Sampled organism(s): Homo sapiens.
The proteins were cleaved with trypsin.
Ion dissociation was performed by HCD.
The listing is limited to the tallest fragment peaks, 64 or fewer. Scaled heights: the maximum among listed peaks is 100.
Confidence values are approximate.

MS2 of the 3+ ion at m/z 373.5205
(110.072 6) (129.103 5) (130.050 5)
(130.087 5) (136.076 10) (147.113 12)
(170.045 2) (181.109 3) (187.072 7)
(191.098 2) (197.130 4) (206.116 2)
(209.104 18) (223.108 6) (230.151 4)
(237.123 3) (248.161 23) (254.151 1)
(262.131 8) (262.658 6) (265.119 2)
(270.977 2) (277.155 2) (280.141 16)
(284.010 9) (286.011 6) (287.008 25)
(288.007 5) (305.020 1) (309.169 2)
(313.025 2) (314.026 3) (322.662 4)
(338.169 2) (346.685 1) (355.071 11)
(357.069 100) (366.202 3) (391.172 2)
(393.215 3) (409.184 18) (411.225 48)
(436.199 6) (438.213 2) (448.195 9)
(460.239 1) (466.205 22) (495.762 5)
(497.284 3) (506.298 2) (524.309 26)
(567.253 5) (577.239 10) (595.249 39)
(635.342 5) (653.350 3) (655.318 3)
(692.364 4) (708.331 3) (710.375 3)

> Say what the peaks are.
110.072: Imm-H | 129.103: y1-H2O | 130.087: y1-NH3 | 136.076: Imm-Y | 147.113: y1 | 181.109: a2 | 187.072: internal EG | 206.116: y3++ | 209.104: b2 | 230.151: y2-H2O | 237.123: internal YT-CO | 248.161: y2 | 262.131: b3-H2O | 262.658: y4++ | 265.119: internal YT | 277.155: internal IY | 280.141: b3 | 346.685: y6-H2O++ | 391.172: b4-H2O | 393.215: y3-H2O | 409.184: b4 | 411.225: y3 | 436.199: b8++ | 438.213: a5 | 448.195: b5-H2O | 466.205: b5 | 506.298: y4-H2O | 524.309: y4 | 567.253: a6 | 577.239: b6-H2O | 595.249: b6 | 635.342: y5-H2O | 653.350: y5 | 692.364: y6-H2O | 708.331: b7 | 710.375: y6

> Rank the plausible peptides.
1. HAAEGEIYTK - near certain, 99%

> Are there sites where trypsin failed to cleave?
No missed sites.

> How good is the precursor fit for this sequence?
m/z calculated: 373.5207. Resulting error: -0.6 ppm.

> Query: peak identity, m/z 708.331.
The ion at m/z 708.331 is b7, corresponding to the first 7 residues (HAAEGEI), charge 1+.

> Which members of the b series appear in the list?
b2, b3, b4, b5, b6, b7 and b8.